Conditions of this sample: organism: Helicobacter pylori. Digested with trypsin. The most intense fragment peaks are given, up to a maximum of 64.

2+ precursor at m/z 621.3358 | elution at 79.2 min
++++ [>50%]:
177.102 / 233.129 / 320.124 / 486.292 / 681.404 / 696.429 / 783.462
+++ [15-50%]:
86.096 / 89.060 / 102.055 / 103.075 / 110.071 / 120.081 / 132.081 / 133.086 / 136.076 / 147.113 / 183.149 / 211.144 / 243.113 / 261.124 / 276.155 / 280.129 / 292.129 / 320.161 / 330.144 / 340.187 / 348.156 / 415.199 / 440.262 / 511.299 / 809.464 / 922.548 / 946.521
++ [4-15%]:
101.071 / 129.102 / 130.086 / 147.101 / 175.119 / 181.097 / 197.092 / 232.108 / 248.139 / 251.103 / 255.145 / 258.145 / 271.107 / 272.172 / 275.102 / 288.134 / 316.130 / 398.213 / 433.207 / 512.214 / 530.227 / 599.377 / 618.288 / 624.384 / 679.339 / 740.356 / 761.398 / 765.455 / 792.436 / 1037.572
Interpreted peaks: 86.096 = Imm-L/I, 101.071 = Imm-Q, 120.081 = Imm-F, 175.119 = y1, 177.102 = a1, 255.145 = y2-NH3, 272.172 = y2, 292.129 = a2, 320.124 = b2, 415.199 = b3-H2O, 433.207 = b3, 440.262 = y4, 511.299 = y5, 618.288 = b5, 624.384 = y6, 681.404 = y7, 792.436 = y8-NH3, 809.464 = y8, 922.548 = y9, 1037.572 = y10
Best hit: [Carbamidomethyl]-FDLQGIAPAPR
How sure: favoured, 80%
Close rivals: FD[Carbamidomethyl]LQGIAPAPR (outside chance, 5%); something else (outside chance, 15%)
The site of the modification is ambiguous.
Protein: Chaperone protein DnaK (dnaK, P55994); Position in protein: 451-461; Organism: Helicobacter pylori